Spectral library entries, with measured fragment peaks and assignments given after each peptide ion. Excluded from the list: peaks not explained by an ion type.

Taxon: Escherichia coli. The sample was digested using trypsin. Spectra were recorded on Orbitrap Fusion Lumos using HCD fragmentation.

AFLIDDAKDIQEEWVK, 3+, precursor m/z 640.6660
191.119	41	a2
219.114	36	b2
332.198	22	b3
445.283	4	b4
567.964	9	y14^3
623.330	9	y10^2
680.844	10	y11^2
690.349	5	y5
738.358	61	y12^2
794.900	81	y13^2
818.408	8	y6
851.442	100	y14^2
1046.519	10	y8
1174.614	4	y9
Assignment confidence: 99%